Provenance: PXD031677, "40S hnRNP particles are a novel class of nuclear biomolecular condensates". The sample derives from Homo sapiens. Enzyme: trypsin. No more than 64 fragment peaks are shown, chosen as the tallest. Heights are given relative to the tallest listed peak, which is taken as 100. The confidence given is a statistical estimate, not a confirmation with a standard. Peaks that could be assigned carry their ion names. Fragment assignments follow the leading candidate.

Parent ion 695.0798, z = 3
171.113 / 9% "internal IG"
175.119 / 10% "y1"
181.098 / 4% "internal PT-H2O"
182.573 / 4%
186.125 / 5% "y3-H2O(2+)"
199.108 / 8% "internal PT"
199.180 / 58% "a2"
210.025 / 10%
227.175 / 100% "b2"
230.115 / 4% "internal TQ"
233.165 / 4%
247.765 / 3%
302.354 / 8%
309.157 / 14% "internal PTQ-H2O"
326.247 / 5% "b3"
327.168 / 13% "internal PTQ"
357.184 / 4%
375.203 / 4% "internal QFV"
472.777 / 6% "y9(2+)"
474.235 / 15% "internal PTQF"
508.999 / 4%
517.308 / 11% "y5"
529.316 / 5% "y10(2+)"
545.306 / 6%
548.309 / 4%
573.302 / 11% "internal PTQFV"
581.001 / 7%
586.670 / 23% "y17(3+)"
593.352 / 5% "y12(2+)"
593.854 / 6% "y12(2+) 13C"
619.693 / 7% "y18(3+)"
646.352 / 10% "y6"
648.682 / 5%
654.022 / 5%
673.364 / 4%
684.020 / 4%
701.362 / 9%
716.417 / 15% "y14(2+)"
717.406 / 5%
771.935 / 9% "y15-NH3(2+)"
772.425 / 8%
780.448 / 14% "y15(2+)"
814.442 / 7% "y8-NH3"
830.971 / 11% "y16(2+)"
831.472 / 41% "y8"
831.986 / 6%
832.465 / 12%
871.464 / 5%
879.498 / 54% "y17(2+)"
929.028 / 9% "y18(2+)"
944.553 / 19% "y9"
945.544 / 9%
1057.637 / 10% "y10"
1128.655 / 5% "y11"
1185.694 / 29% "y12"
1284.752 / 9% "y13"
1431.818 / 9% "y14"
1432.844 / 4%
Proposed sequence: LLVPTQFVGAIIGKEGATIR [99%]
Modified residues: none
Mass error: -1.2 ppm
Matched intensity: 81%
Bond coverage: 14 of 19
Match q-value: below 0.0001
Source protein: Insulin-like growth factor 2 mRNA-binding protein 3 (IGF2BP3, O00425)
Residues: 200-219
Precursor neutral mass: 2082.218 Da
Order not fixed by the main ion series: G13-K14, G16-I19